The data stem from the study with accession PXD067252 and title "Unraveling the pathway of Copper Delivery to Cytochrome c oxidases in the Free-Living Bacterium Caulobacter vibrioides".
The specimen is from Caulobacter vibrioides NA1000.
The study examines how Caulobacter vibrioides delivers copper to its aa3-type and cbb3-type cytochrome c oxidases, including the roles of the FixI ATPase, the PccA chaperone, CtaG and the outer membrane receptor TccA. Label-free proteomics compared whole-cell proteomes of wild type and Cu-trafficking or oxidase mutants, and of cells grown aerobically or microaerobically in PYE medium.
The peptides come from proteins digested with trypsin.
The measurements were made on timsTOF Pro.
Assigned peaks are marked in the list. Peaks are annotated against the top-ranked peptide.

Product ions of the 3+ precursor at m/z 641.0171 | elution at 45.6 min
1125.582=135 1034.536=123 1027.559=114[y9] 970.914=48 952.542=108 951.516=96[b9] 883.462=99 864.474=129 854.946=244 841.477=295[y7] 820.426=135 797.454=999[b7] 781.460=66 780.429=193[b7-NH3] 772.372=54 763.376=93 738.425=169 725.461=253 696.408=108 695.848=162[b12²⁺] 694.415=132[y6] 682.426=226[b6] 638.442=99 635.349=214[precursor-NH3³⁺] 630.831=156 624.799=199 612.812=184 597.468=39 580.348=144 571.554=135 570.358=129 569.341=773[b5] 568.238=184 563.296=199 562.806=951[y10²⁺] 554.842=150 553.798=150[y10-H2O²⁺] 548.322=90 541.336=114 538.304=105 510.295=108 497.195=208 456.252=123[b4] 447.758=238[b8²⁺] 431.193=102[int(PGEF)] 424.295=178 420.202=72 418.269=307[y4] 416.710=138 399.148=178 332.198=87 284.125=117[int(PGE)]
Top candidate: RGELLLDPGEFYILASK
Confidence in the match: secure, 99%
Close rivals: -
Elemental formula: C89H141N21O26
Precursor error: -3.2 ppm
Matched intensity: 53%
Cleavages seen: 10 of 16
Protein: 2'-deoxycytidine 5'-triphosphate deaminase (CCNA_02320, A0A0H3C8S3)
Location: 221-237
Taxon: Caulobacter vibrioides
Precursor neutral mass: 1920.029 Da
Residues whose order the peaks leave open: R1-L4, L14-K17